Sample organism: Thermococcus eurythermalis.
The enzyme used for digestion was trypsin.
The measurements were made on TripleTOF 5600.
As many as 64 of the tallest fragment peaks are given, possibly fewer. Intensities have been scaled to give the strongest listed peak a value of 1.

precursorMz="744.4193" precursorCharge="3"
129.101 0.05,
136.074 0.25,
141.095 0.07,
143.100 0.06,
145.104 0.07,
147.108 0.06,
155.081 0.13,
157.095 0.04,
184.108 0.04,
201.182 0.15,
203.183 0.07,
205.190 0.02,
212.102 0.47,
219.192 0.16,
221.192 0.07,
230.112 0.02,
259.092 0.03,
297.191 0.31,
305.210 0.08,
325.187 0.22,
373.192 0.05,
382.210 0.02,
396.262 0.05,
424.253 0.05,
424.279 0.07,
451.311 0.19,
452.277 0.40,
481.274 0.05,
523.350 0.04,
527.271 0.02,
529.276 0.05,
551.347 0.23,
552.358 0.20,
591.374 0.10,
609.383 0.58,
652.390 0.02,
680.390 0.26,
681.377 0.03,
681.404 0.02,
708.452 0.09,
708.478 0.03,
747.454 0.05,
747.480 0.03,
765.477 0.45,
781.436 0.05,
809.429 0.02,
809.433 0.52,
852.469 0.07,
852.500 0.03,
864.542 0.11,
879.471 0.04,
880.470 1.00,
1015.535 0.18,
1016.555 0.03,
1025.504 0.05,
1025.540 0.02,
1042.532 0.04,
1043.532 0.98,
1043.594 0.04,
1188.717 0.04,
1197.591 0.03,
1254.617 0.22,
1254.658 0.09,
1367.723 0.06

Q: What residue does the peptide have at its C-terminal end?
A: It is lysine (K).

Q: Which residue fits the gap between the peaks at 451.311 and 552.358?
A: Gap 101.047: threonine (T), residue mass 101.048.

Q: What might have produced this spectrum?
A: [iTRAQ8plex]-FVEEAYPGGLVGVGTK[iTRAQ8plex], 0.99

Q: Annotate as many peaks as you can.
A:
mz,ion
451.311,y1
552.358,y2
609.383,y3
708.452,y4
765.477,y5
864.542,y6
1188.717,y10
452.277,b1
551.347,b2
680.390,b3
809.433,b4
880.470,b5
1043.532,b6
1197.591,b8
1254.617,b9
1367.723,b10
591.374,y3-H2O
747.454,y5-H2O
1025.504,b6-H2O
424.279,a1
523.350,a2
652.390,a3
781.436,a4
852.469,a5
1015.535,a6
129.101,internal-VG-CO
155.081,internal-PG
157.095,internal-VG
212.102,internal-PGG
259.092,internal-EE
325.187,internal-PGGL
424.253,internal-PGGLV
481.274,internal-PGGLVG
136.074,Imm-Y
305.210,intact tag

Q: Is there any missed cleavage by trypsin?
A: The peptide contains none.

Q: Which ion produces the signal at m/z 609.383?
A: The ion observed at m/z 609.383 is y3. It represents the last 3 residues (GTK), charge 1+.

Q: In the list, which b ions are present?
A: b1, b2, b3, b4, b5, b6, b8, b9 and b10.

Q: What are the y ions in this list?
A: y1, y2, y3, y4, y5, y6 and y10.